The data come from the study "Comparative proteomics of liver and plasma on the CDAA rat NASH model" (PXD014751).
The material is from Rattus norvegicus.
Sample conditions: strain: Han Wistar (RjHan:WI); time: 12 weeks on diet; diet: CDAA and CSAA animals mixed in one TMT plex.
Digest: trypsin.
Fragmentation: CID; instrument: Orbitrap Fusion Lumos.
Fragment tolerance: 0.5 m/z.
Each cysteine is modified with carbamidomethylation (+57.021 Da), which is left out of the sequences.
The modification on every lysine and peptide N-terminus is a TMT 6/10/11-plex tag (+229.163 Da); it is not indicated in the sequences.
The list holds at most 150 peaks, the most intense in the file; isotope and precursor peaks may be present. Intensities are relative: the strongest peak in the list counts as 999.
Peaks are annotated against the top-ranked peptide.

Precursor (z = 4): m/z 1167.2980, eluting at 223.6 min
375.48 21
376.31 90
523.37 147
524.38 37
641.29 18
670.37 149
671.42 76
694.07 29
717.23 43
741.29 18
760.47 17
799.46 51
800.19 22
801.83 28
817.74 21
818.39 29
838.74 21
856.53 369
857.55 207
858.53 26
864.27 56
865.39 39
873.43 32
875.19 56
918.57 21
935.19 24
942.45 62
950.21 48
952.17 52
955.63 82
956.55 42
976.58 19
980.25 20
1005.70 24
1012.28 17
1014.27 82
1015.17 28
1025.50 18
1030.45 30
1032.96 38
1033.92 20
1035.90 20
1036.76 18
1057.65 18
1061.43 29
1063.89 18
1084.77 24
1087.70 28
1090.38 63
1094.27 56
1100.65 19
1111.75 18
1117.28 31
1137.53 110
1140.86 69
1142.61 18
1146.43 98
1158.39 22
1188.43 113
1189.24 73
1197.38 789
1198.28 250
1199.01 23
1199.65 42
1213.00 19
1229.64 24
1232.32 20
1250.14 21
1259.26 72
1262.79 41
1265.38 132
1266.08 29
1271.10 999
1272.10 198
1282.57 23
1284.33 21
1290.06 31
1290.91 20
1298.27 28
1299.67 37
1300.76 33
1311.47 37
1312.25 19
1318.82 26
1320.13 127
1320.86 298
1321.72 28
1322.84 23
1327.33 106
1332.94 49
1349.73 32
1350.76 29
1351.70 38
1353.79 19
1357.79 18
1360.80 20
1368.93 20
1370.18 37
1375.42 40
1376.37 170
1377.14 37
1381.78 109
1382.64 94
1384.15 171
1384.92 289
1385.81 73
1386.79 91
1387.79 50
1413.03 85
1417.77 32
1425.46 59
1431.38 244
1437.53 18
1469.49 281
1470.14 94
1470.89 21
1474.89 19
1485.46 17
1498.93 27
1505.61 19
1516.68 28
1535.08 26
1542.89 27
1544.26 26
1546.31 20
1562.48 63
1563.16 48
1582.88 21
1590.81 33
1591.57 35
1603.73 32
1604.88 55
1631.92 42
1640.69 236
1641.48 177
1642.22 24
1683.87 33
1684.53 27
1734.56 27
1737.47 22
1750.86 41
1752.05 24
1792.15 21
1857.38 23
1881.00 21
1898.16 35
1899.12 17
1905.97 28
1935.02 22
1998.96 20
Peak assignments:
376.31 → y1
523.37 → y2
524.38 → y2 M+1
670.37 → y3
671.42 → y3 M+1
799.46 → y4
818.39 → b5
856.53 → y5
857.55 → y5 M+1
955.63 → y6
956.55 → y6 M+1
1014.27 → y17 2+
1030.45 → b7
1137.53 → y19 2+
1188.43 → b20-H2O 2+ or a9
1197.38 → b20 2+
1271.10 → b21 2+
1299.67 → y9
1300.76 → y9 M+1
1320.86 → b22 2+
1384.92 → b23 2+
1386.79 → y10
1387.79 → y10 M+1
1413.03 → b24 2+
1469.49 → b25 2+
1542.89 → y12
1640.69 → b29 2+
1905.97 → b34 2+
1998.96 → b36 2+
Assignment: DYGPRPDADSESDNSDNN[Deamidated]TIFVQGLGEGVSTDQVGEFFK
Conf.: 40%
Alternative assignments: DYGPRPDADSESDN[Deamidated]SDNNTIFVQGLGEGVSTDQVGEFFK [30%]; DYGPRPDADSESDNSDN[Deamidated]NTIFVQGLGEGVSTDQVGEFFK [15%]
The peaks do not settle the modification site.
Protein: TATA-box binding protein associated factor 15 (Taf15, B2RYG5); Organism: Rattus norvegicus; Measured neutral mass: 4665.163 Da